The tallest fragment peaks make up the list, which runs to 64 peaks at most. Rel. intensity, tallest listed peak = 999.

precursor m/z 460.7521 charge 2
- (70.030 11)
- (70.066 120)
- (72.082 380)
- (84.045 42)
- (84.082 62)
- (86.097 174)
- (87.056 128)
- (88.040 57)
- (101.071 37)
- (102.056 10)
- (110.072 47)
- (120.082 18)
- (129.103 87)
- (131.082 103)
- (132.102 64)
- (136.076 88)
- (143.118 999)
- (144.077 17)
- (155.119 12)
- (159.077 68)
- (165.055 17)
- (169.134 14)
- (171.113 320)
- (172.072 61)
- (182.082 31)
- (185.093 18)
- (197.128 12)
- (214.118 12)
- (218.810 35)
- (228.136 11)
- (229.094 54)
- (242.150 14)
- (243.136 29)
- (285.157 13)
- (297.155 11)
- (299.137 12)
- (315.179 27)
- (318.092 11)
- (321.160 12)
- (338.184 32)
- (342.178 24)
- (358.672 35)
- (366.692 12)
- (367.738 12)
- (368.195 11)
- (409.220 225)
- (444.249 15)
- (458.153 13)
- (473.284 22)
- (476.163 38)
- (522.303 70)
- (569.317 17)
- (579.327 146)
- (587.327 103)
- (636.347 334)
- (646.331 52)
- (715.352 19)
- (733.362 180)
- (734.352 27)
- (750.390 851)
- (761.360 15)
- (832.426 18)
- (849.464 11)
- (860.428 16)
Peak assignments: 72.082: immonium V | 86.097: immonium L/I | 87.056: immonium N | 136.076: immonium Y | 143.118: a2+ | 144.077: internal-NG-CO | 171.113: b2+ | 172.072: internal-NG | 182.082: y1+ | 214.118: internal-VN | 228.136: internal-GGI | 229.094: internal-NGG | 242.150: internal-GIA | 285.157: b3+ | 321.160: y2-NH3+ | 338.184: y2+ | 342.178: b4+ | 409.220: y3+ | 522.303: y4+ | 579.327: y5+ | 636.347: y6+ | 733.362: y7-NH3+ | 750.390: y7+ | 832.426: y8-NH3+ | 849.464: y8+
Peptide call: AVNGGIARY
Certainty: 99%
Lower-ranked matches: -
Theoretical neutral mass: 919.4876 Da
Intensity explained: 76%
Taxon: Homo sapiens
Order not shown by the fragments: none

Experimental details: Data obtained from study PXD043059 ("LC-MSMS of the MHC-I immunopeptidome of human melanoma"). Source organism: Homo sapiens. Digestion protocol: none (no protease). Measured on orbitrap.